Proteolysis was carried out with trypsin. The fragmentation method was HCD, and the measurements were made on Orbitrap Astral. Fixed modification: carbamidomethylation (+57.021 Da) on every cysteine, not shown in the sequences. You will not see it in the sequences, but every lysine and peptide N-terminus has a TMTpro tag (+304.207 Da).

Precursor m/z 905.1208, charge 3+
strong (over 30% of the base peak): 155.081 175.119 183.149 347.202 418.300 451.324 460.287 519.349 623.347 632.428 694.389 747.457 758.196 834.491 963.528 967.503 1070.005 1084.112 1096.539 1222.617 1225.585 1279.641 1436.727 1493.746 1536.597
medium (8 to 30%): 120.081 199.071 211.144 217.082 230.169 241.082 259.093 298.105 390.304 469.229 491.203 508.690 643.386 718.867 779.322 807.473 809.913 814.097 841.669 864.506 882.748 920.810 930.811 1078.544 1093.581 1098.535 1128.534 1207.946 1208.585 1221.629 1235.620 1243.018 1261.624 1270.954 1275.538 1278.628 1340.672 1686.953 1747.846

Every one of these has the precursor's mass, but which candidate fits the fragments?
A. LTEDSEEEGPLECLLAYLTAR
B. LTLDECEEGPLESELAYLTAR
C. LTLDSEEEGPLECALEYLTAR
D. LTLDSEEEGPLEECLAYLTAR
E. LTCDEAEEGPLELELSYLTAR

Answer: D (LTLDSEEEGPLEECLAYLTAR). The counts of b and y ions that match are 8 for A, 10 for B, 14 for C, 17 for D and 6 for E.

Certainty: confident
Fragment matches:
b(4) 747.457
y(9) 1096.539
y(5) 623.347
PL-CO internal 183.149
b(1) 418.300
y(6) 694.389
y(1) 175.119
y(4) 460.287
y(10) 1225.585
b(6) 963.528
b(5) 834.491
y(3) 347.202
GP internal 155.081
b(2) 519.349
b(3) 632.428
y(8) 967.503
b(8) 1221.629
EE internal 259.093
y(7) 807.473
PLEE internal 469.229
PL internal 211.144
EE-H2O internal 241.082
SE internal 217.082
y(9)-H2O 1078.544
a(1) 390.304
SE-H2O internal 199.071
b(9) 1278.628